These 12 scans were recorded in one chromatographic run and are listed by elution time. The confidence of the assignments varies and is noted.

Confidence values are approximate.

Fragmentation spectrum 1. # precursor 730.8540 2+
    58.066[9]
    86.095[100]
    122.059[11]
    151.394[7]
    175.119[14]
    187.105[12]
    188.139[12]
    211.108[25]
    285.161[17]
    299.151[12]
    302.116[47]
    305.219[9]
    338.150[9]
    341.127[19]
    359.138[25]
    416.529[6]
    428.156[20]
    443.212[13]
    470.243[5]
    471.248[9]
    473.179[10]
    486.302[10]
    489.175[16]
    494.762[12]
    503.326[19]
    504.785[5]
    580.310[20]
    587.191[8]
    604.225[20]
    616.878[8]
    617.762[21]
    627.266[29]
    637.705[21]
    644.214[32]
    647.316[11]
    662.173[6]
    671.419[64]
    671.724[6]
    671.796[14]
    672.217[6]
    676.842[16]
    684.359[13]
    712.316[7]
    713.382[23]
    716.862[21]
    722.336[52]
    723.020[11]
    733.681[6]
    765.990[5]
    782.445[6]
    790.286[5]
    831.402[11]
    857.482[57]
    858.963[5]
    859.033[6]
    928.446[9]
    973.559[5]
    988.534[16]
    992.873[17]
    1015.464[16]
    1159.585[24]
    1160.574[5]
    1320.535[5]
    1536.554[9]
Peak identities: {"y1 +R": 175.119, "y4 +SLK": 503.326, "y6 +PA": 671.419, "y8 +GE": 857.482, "y9 +M": 988.534, "y9++": 494.762, "y11 +GN": 1159.585, "b2 +[Formyl]-C[Carbamidomethyl]I": 302.116, "b3 +G": 359.138, "b4 +N": 473.179, "b5 +M": 604.225, "b7 +GE": 790.286, "y4-NH3": 486.302, "y7-H2O": 782.445, "b3-H2O": 341.127, "b5-NH3": 587.191, "b6-NH3": 644.214, "p-NH3++": 722.336, "immonium L/I": 86.095}
Best candidate: [Formyl]-C[Carbamidomethyl]IGNMGEPASLKR
P(correct): 75%

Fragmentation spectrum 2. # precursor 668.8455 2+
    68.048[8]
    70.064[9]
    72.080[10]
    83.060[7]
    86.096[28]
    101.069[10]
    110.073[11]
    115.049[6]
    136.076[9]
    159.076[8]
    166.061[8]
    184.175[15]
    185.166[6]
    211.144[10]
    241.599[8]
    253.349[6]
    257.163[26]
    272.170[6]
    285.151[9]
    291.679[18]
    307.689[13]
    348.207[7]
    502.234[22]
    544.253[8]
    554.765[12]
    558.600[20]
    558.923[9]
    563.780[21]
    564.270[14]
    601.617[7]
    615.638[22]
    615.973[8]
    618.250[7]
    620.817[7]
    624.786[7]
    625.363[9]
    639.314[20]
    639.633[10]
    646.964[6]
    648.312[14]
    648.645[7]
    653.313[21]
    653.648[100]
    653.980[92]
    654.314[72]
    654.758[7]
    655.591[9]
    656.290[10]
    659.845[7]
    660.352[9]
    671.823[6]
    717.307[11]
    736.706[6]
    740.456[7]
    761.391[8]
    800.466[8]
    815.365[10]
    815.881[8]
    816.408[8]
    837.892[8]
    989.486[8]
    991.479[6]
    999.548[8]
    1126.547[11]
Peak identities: {"y7": 761.391, "y9 +DL": 989.486, "y10 +H": 1126.547, "y10++": 563.780, "b2 +PI": 211.144, "b3 +H": 348.207, "y10-H2O++": 554.765, "p-H2O++": 659.845, "immonium P": 70.064, "immonium L/I": 86.096, "immonium H": 110.073, "p-H2O++ iso1": 660.352}
Best candidate: PIHDLADEAISR
P(correct): 25%

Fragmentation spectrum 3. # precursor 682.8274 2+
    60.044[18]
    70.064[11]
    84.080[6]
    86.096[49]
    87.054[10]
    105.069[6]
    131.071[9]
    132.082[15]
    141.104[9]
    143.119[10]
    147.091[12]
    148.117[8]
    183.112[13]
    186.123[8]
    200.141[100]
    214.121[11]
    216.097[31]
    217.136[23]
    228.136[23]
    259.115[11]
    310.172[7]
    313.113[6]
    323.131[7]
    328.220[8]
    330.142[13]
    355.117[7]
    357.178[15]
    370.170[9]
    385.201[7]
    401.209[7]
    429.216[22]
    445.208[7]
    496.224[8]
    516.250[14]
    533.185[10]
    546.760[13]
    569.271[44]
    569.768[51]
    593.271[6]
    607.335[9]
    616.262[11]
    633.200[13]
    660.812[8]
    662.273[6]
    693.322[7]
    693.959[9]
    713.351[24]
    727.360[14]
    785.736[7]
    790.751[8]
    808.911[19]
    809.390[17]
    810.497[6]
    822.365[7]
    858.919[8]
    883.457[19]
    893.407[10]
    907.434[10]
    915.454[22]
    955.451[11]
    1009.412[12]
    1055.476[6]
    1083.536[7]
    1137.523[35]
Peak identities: none made
Best candidate: no peptide assigned

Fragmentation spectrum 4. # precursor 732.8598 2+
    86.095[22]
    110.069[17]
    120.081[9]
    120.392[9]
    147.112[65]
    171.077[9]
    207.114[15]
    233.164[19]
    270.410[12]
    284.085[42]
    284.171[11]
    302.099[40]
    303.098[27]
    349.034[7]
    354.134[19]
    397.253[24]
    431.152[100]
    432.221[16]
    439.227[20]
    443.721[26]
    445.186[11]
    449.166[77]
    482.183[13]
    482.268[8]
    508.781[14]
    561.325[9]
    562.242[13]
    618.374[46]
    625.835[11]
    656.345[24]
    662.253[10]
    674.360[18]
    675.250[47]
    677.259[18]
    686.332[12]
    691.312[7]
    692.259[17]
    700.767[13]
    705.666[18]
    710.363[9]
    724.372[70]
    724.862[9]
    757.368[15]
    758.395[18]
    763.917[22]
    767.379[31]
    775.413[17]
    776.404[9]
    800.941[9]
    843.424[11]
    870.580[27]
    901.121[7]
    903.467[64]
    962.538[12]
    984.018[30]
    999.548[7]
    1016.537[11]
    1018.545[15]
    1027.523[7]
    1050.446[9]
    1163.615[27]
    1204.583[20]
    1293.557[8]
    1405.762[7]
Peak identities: {"y1 +K": 147.112, "y2 +H": 284.171, "y3 +L": 397.253, "y6 +NTY": 775.413, "y7 +Q": 903.467, "y8 +I": 1016.537, "y8++": 508.781, "y9 +F": 1163.615, "y10++ +S": 625.835, "b3 +[Formyl]-DAS": 302.099, "b4 +F": 449.166, "b5 +I": 562.242, "y6-NH3": 758.395, "y7-NH3++": 443.721, "b3-H2O": 284.085, "b4-H2O": 431.152, "b9-H2O": 1050.446, "immonium L/I": 86.095, "immonium H": 110.069, "immonium F": 120.081}
Best candidate: [Formyl]-DASFIQNTYLHK
P(correct): 90%
Chemical formula: C66H97N17O21; Backbone bonds with an ion: 8 of 11

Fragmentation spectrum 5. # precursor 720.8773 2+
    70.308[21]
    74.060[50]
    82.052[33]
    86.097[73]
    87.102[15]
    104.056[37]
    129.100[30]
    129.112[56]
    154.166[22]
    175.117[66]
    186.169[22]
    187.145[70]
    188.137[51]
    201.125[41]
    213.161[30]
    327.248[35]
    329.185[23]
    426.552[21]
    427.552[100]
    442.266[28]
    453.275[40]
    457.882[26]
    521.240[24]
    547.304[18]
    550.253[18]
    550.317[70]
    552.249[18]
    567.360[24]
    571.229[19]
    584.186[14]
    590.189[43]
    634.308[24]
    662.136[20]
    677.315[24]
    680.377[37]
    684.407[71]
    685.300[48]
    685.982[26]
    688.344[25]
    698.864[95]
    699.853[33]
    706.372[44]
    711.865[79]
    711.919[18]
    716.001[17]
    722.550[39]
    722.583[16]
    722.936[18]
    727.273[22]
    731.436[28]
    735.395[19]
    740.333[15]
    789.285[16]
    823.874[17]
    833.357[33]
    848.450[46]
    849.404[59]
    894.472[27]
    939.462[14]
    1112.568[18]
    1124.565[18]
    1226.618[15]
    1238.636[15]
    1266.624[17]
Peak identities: {"y1 +R": 175.117, "y4 +MQI": 547.304, "y6 +ST": 735.395, "y9 +LLE[Cation:Na]": 1112.568, "b2 +LS": 201.125, "b3 +Q": 329.185, "b4 +L": 442.266, "b6 +LE[Cation:Na]": 706.372, "b8 +ST": 894.472, "b11 +MQI": 1266.624, "p-H2O++": 711.865, "immonium T": 74.060, "immonium L/I": 86.097}
Best candidate: LSQLLESTMQIR plus a sodium ion in place of a proton (+21.982 Da), site not determined
P(correct): 90%

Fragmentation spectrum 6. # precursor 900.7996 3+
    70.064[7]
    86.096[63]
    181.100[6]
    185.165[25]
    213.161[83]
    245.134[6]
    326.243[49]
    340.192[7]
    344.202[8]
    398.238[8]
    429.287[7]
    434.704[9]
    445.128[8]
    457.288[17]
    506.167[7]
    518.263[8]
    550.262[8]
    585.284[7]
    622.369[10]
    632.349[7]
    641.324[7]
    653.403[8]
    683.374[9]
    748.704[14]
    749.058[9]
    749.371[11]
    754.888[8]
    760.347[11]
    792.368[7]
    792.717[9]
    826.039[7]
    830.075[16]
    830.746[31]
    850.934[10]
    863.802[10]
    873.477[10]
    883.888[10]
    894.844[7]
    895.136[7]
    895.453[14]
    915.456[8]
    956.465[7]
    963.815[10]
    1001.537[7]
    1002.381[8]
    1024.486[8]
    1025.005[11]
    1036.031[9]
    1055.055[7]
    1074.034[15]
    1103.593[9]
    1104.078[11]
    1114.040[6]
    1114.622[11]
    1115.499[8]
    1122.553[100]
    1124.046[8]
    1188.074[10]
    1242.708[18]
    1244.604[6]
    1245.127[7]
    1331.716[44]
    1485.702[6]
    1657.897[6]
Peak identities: {"y5": 518.263, "y8 +LEI": 873.477, "y9 +Q": 1001.537, "y10 +I": 1114.622, "y11 +K": 1242.708, "y13++ +ID[Cation:K]": 754.888, "y18++": 1024.486, "y19++ +V": 1074.034, "y20++ +P": 1122.553, "y21++ +M": 1188.074, "y22++ +L": 1244.604, "y22+++": 830.075, "b2 +IV": 213.161, "b3 +L": 326.243, "b4 +M": 457.288, "b6 +PV": 653.403, "y20-NH3++": 1114.040, "a2": 185.165, "a4": 429.287, "p-NH3+++": 895.136, "int. VLM": 344.202, "int. PVHTD": 550.262, "immonium P": 70.064, "immonium L/I": 86.096}
Best candidate: IVLMPVHTDADIDKIQLEIQAGSR + a potassium ion in place of a proton (+37.956 Da) (site open)
P(correct): 40%

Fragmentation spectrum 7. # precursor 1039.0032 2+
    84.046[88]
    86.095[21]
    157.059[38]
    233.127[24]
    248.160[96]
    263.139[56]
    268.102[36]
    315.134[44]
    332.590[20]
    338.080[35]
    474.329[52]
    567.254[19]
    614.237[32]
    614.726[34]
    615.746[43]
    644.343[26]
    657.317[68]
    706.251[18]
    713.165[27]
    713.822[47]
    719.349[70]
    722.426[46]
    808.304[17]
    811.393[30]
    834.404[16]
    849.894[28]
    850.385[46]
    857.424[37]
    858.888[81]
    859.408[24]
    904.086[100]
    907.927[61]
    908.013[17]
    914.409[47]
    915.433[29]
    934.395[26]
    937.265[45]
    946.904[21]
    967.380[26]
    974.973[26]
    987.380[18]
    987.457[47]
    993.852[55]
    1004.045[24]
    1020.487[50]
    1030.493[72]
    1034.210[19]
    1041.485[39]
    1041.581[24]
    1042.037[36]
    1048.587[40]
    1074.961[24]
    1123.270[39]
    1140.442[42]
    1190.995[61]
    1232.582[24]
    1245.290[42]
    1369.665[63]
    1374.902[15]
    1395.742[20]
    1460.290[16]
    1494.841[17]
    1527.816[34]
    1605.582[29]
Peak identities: {"y2 +TK": 248.160, "y4 +II": 474.329, "y7 +PSD[Cation:Ca]": 811.393, "y12": 1369.665, "y16++": 907.927, "b2 +VY": 263.139, "b9": 1020.487, "p-NH3++": 1030.493, "immonium L/I": 86.095}
Best candidate: VYLMNSPNTVFPSDIITK and a calcium ion in place of two protons (+37.947 Da), position not fixed by the fragments
P(correct): 40%

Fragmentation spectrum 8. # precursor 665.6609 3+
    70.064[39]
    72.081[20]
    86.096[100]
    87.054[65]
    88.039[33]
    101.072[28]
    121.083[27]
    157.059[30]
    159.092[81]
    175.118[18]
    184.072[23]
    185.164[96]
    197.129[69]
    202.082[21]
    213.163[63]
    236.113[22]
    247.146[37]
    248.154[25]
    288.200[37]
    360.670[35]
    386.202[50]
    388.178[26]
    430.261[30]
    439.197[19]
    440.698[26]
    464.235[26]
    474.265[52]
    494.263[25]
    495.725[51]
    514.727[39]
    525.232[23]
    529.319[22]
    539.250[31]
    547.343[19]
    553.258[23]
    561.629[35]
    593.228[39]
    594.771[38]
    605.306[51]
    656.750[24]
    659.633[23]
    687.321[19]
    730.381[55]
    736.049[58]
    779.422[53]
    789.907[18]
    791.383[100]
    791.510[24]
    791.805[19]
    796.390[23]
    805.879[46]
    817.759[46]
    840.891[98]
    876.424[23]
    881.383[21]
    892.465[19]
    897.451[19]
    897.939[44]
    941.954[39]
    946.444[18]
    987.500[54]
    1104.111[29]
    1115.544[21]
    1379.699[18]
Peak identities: none made
Best candidate: no reliable match

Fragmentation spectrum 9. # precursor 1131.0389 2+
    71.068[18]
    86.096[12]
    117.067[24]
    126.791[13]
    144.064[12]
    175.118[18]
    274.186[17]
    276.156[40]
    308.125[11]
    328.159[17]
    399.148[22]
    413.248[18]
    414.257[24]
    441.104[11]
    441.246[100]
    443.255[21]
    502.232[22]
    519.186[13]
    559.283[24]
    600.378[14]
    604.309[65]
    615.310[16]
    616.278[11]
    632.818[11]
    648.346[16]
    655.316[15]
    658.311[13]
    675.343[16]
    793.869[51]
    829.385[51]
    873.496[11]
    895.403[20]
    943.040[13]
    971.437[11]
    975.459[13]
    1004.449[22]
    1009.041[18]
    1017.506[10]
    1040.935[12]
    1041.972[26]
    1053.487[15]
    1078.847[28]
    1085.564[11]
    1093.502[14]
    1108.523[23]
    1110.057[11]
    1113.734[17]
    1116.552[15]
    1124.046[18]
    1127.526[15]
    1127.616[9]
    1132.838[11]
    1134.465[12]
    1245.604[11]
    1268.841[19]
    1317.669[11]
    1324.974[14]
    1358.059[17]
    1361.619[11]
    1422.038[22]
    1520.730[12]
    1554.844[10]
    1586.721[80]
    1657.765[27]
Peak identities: {"y1 +R": 175.118, "y2 +V": 274.186, "y5 +VNI": 600.378, "y7 +LC[Carbamidomethyl]": 873.496, "y9 +PD": 1085.564, "y10 +C[Carbamidomethyl]": 1245.604, "y13 +PED": 1586.721, "y13++": 793.869, "y14 +A": 1657.765, "y14++": 829.385, "b3 +[Carbamyl]-IGN": 328.159, "b4 +I": 441.246, "b5 +Y": 604.309, "b6 +A": 675.343, "b6-NH3": 658.311, "a4": 413.248, "immonium L/I": 86.096}
Best candidate: [Carbamyl]-IGNIYAPEDC[Carbamidomethyl]PDLC[Carbamidomethyl]VNIVR
P(correct): 85%
Chemical formula: C96H153N27O32S2; Backbone bonds with an ion: 10 of 18

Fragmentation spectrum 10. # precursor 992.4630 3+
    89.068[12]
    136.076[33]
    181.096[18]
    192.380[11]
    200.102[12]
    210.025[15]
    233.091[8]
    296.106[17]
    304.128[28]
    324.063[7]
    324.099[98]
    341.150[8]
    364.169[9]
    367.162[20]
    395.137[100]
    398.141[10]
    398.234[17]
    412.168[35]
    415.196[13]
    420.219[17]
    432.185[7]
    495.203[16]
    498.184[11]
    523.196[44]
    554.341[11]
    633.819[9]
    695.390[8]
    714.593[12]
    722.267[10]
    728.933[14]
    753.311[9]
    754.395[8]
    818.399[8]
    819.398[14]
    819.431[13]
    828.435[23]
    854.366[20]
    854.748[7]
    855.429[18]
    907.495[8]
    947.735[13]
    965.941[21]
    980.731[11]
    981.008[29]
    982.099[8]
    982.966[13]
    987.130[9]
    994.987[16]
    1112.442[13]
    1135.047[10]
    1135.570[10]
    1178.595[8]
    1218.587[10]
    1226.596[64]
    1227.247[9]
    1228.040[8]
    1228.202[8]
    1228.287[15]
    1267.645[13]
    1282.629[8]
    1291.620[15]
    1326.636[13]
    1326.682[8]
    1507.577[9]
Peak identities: {"y4": 420.219, "y12++": 633.819, "y14++ +LQ": 754.395, "y18++": 981.008, "y22++": 1226.596, "b2 +YC[Carbamidomethyl]": 324.099, "b3 +A": 395.137, "b4 +Q": 523.196, "a2": 296.106, "a4": 495.203, "immonium Y": 136.076}
Best candidate: YC[Carbamidomethyl]AQPSFC[Carbamidomethyl]PNELLQPLHDLAAEASSR isolated at M+1
P(correct): 70%
Lower-ranked matches: YC[Carbamidomethyl]AQ[Deamidated]PSFC[Carbamidomethyl]PNELLQPLHDLAAEASSR, 5%

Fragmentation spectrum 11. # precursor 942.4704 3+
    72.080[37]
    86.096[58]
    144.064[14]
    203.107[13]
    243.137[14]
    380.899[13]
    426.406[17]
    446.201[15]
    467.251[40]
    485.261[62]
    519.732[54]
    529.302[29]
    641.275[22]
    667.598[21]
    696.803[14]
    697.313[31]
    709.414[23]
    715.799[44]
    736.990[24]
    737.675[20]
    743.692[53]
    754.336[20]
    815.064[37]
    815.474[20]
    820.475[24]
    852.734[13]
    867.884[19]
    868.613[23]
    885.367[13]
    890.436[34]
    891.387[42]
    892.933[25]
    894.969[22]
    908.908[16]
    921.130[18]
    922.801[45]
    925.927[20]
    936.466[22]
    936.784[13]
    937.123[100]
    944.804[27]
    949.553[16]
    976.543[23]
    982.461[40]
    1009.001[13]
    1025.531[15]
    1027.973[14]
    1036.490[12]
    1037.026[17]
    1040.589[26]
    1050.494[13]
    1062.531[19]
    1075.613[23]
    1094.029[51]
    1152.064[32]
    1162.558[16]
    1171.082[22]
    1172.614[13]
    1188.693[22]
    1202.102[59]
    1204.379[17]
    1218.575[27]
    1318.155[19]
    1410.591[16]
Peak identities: {"y6": 754.336, "y7 +H": 891.387, "y7++": 446.201, "y8++ +F": 519.732, "y10++ +QD": 641.275, "y17++": 1050.494, "y19++ +LQ": 1171.082, "b4": 485.261, "b8": 976.543, "b9 +V": 1075.613, "b10 +L": 1188.693, "b18++": 1094.029, "y11-NH3++": 696.803, "y19-NH3++": 1162.558, "b4-H2O": 467.251, "b9-H2O++": 529.302, "p-H2O+++": 936.466, "p-NH3+++": 936.784, "immonium V": 72.080, "immonium L/I": 86.096}
Best candidate: [Formyl]-IIETLQHIVLNNQQDFHDDVSYR
P(correct): 35%

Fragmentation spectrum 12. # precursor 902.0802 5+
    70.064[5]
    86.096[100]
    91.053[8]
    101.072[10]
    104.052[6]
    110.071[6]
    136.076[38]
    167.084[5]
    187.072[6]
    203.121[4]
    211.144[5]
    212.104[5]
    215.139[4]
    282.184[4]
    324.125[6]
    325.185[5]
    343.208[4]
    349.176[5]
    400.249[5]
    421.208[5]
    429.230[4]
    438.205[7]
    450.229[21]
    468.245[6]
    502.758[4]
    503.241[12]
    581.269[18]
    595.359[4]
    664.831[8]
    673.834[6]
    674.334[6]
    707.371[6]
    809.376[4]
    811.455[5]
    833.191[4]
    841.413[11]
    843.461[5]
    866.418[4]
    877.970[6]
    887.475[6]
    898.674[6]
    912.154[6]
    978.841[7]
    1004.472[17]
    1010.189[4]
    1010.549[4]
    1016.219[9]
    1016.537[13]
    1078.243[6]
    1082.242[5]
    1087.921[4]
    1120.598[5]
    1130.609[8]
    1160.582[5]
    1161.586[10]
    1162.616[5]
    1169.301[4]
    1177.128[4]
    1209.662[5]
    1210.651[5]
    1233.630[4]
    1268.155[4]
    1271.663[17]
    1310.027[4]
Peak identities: {"y3 +SSR": 349.176, "y4 +T": 450.229, "y5 +M": 581.269, "y7 +DL": 809.376, "y11": 1161.586, "y28+++": 1016.219, "b7": 841.413, "b7++": 421.208, "b8 +Y": 1004.472, "b11++ +IQT": 673.834, "b20++": 1162.616, "b11-H2O++": 664.831, "b15-H2O++": 877.970, "b21-NH3++": 1210.651, "int. AD": 187.072, "int. LP": 211.144, "int. TL": 215.139, "int. PIAAD": 468.245, "immonium P": 70.064, "immonium L/I": 86.096, "immonium M": 104.052, "immonium H": 110.071, "immonium Y": 136.076, "b11++ iso1": 674.334}
Best candidate: IRNDDLNYIQTLLTVSLTLHLLQADEHTLPIAADLMTSSR isolated at M+1
P(correct): 75%
Lower-ranked matches: IRNDDLNYIQTLLTVSLTLHLLQ[Deamidated]ADEHTLPIAADLMTSSR, 10%

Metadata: The peptides result from digestion with trypsin. Precursors were fragmented using CID.